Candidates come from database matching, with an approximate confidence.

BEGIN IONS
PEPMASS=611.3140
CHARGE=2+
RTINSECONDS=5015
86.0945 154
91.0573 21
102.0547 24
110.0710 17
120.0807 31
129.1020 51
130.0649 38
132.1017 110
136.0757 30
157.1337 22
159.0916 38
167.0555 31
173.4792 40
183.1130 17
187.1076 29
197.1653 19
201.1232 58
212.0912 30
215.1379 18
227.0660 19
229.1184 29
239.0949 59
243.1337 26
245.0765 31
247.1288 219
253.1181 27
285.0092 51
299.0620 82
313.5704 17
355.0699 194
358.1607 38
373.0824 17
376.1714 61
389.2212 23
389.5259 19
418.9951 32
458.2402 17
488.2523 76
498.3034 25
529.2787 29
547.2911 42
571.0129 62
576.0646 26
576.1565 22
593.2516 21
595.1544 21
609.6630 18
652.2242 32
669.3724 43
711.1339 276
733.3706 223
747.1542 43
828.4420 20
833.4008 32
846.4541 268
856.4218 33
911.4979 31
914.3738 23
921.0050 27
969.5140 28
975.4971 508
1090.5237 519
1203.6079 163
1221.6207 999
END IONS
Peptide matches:
1) KLM[+15.9949]GTWLEDL: 99%
Molecular formula: C55H88N12O17S; Calculated monoisotopic mass: 1220.6111 Da; Precursor error: +1.9 ppm; Bonds covered: 6 of 9; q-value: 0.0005; Protein's organism: Homo sapiens; Order taken from the database: K1-M3, G4-T5
Matched peaks:
86.0945 → imm L/I
102.0547 → imm E
132.1017 → y1
159.0916 → imm W
215.1379 → int. LE-CO
227.0660 → int. ED-H2O
229.1184 → y2-H2O
243.1337 → int. LE
245.0765 → int. ED
247.1288 → y2
358.1607 → y3-H2O
376.1714 → y3
389.2212 → b3
458.2402 → int. GTWL
488.2523 → b8^2
529.2787 → b5-H2O
547.2911 → b5
669.3724 → b6-CH4SO
733.3706 → b6
828.4420 → b7-H2O
833.4008 → y7
846.4541 → b7
911.4979 → b8-CH4SO
975.4971 → b8
1090.5237 → b9
1221.6207 → parent

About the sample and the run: The specimen is from Homo sapiens. The sample: run type: fraction series; strain: SK-N-MC expressing HLA-A*02:01; material: cells; health: Ewing sarcoma; treatment: untreated; extract: HLA class I peptides (bb7.2 immunoprecipitation); fraction: 2. The analysis was done without digesting the sample with a protease. Measured on Orbitrap Fusion.